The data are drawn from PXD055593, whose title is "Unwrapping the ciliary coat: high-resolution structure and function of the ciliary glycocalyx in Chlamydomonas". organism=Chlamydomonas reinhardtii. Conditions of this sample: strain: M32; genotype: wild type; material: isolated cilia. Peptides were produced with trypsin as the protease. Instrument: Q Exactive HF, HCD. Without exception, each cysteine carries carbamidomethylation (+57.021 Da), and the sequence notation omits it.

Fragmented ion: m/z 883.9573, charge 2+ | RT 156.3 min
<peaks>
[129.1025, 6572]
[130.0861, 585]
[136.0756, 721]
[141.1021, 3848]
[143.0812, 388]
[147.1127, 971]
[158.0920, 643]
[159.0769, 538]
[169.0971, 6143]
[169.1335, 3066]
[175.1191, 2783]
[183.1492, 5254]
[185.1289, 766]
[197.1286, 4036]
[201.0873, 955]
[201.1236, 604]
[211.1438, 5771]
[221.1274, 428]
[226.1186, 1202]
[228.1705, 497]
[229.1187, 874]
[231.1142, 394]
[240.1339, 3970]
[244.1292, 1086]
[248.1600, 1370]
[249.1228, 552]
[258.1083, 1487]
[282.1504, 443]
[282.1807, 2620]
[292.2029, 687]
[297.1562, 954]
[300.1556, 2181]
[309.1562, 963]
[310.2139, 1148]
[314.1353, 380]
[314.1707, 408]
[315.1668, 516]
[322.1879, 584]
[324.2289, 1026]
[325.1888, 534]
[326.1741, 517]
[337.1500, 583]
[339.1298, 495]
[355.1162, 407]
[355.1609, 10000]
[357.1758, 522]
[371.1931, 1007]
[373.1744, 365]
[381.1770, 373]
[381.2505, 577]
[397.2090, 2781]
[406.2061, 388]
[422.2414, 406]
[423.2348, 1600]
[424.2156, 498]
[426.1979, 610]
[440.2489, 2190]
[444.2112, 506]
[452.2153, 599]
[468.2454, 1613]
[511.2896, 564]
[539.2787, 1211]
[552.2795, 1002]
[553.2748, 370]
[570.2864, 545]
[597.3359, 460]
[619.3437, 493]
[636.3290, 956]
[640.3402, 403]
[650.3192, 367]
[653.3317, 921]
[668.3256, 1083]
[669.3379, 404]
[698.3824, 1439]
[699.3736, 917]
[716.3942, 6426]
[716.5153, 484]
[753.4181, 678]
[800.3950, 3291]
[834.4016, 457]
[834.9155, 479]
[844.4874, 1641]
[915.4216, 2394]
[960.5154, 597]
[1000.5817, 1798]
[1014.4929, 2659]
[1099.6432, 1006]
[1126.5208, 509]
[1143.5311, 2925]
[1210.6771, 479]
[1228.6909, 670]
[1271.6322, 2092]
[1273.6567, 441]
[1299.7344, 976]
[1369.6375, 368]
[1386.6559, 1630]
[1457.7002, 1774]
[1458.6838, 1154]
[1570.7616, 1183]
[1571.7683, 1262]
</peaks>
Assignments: y1 +R (175.1191); y2 +F (322.1879); y3 +T (423.2348); y4 +E (552.2795); y5 +T (653.3317); y6 +F (800.3950); y7 +D (915.4216); y8 +V (1014.4929); y9 +E (1143.5311); y10 +K (1271.6322); y11 +D (1386.6559); y12 +A (1457.7002); y13 +L (1570.7616); b2 +VP (197.1286); b3 +L (310.2139); b4 +A (381.2505); b7 +DKE (753.4181); y1-17 (158.0920); y3-17 (406.2061); y9-17 (1126.5208); y11-17 (1369.6375); b3-18 (292.2029); a2 (169.1335); internal PLA (282.1807); internal LAD (300.1556); internal ADK (315.1668); internal DKE-18 (355.1609); internal DKE (373.1744); internal PLAD (397.2090); internal ADKE (444.2112); y13 13C (1571.7683)
What it could be:
1) VPLADKEVDFTETFR (0.99)
Mass error: +6.4 ppm
Explained intensity: 40%
Bond coverage: 13 of 14
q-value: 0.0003
Observed mass: 1765.900 Da
Specificity: one end was not made by the enzyme